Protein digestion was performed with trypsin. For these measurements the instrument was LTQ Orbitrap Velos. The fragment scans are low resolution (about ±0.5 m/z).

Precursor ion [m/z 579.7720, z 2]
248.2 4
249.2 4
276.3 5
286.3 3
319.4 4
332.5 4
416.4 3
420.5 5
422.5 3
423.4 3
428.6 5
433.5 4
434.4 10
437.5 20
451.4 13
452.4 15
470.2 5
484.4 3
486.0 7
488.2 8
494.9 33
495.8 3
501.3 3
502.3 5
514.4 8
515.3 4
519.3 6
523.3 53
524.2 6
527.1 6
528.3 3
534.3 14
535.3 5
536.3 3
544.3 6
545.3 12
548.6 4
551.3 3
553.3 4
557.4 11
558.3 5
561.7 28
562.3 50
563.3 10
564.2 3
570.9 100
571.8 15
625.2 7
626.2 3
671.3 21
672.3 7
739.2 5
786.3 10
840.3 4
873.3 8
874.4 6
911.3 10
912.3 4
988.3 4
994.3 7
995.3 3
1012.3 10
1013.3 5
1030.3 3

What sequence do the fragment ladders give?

From precursor m/z 579.7720 and charge 2+, the neutral mass comes to 1157.529 Da.

y series read C-terminus first; origin at water plus a proton (19.018):
y2 248.2: +229.2 = perhaps D + N, or K/Q + T (order unknown)
y(n) 534.3: +286.1 = perhaps C(+45.99) + H (order unknown)
y(n) 671.3: +137.0 = H
y(n) 786.3: +115.0 = D
y(n) 873.3: +87.0 = S
y(n) 988.3: +115.0 = D
MH+ - last y ion: 170.2 = perhaps A + V, or G + L/I (order unknown)

Start at 1.007 (a proton) and follow the b series from the N-terminus:
b(n) 488.2: +487.2 = residues left unassigned
b(n) 625.2: +137.0 = H
b(n) 739.2: +114.0 = N
b(n) 840.3: +101.1 = T
b(n) 911.3: +71.0 = A
b(n) 1012.3: +101.0 = T
From the last b ion up to MH+ less water: 128.2 = K/Q

These steps get as far as [170.2 Da]DSDHNTAT(K/Q), leaving the gaps open.

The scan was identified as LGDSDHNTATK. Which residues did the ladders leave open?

170.2: LG, 170.106 by calculation
The peptide's calculated mass is 1157.531 Da.

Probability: 0.99
Interpreted peaks:
ion	m/z
y2	248.2
y8^2	437.5
b5-H2O	470.2
b5	488.2
y9^2	494.9
y10^2	523.3
y5	534.3
y5 isotope	535.3
precursor-H2O^2	570.9
b6	625.2
b6 isotope	626.2
y6	671.3
y6 isotope	672.3
b7	739.2
y7	786.3
b8	840.3
y8	873.3
y8 isotope	874.4
b9	911.3
b9 isotope	912.3
y9	988.3
b10-H2O	994.3
b10	1012.3
b10 isotope	1013.3